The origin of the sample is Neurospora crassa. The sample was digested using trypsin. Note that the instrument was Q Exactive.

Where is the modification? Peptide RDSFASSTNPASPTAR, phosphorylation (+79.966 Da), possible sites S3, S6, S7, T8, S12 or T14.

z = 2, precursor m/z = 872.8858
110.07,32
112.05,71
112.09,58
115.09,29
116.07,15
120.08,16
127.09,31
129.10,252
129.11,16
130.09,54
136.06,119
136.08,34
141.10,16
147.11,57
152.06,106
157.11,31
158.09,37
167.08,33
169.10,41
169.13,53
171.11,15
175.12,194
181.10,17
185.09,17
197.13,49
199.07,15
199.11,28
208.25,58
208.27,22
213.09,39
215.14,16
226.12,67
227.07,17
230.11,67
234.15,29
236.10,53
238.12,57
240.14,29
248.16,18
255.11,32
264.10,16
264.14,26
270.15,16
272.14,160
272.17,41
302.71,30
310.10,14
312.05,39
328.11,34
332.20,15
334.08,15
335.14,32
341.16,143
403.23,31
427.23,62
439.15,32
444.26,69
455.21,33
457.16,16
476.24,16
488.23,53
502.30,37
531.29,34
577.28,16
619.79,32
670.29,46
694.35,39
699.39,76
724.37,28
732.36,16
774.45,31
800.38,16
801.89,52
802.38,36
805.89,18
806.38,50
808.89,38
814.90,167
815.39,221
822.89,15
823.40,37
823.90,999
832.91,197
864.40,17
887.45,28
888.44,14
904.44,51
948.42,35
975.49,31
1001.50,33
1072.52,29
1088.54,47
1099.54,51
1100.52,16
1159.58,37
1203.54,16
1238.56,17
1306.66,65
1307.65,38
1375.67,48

Answer: S3 (RDS(+79.97)FASSTNPASPTAR). Modification at S3 explains y11 at 1088.54, y12 at 1159.58 and y13 at 1306.66; modification at S6 does not. There is a fit between y11 at 1088.54, y12 at 1159.58 and y13 at 1306.66 and S3, and none between y11 at 1088.54, y12 at 1159.58 and y13 at 1306.66 and S7. A fit to y11 at 1088.54, y12 at 1159.58 and y13 at 1306.66 is obtained with S3 and not with T8.

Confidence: 99%
Peak labels: {"parent-H3PO4++": 823.90, "y1": 175.12, "b2": 272.14, "b3-H3PO4": 341.16, "y7": 699.39, "y4": 444.26, "y13": 1306.66, "y4-NH3": 427.23, "imm. R-NH3": 112.09, "b4-H3PO4": 488.23, "y14-H3PO4": 1375.67, "y11": 1088.54, "y1-NH3": 158.09, "y12": 1159.58, "b9-H3PO4": 948.42, "y5": 531.29, "y10": 1001.50, "b2-NH3": 255.11, "y1-H2O": 157.11, "b12-H3PO4": 1203.54, "a1": 129.11, "int(PTA)": 270.15, "imm. F": 120.08}